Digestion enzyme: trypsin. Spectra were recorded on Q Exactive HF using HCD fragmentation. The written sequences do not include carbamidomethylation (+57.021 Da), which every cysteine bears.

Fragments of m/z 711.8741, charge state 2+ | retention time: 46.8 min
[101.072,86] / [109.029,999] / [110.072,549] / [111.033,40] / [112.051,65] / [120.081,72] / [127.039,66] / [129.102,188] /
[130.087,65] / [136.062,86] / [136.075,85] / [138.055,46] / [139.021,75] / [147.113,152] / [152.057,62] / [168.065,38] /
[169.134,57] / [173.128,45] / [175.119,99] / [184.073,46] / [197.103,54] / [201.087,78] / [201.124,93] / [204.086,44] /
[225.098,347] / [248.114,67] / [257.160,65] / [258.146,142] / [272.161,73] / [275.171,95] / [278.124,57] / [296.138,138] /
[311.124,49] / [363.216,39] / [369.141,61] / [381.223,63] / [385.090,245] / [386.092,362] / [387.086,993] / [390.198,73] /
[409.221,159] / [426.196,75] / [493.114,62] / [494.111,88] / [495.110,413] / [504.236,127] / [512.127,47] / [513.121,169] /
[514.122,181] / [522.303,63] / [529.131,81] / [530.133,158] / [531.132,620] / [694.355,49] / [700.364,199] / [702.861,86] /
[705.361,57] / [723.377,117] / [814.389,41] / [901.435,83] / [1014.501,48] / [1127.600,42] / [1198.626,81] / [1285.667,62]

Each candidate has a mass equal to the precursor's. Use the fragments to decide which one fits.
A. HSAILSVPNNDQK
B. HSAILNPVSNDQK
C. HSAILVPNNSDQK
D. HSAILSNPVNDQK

Which one? D, HSAILSNPVNDQK. Series b and y, matched ions: 13 for A, 12 for B, 11 for C and 15 for D.

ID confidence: 99%
Explained peaks: 101.072 imm. Q | 110.072 imm. H | 129.102 y1-H2O | 130.087 y1-NH3 | 147.113 y1 | 197.103 a2 | 225.098 b2 | 257.160 y2-H2O | 258.146 y2-NH3 | 272.161 int SAI | 275.171 y2 | 278.124 b3-H2O | 296.138 b3 | 381.223 a4 | 390.198 y3 | 409.221 b4 | 426.196 int PVND | 504.236 y4 | 522.303 b5 | 700.364 y6 | 702.861 parent-H2O²⁺ | 705.361 b7-H2O | 723.377 b7 | 814.389 y7 | 901.435 y8 | 1127.600 y10 | 1198.626 y11 | 1285.667 y12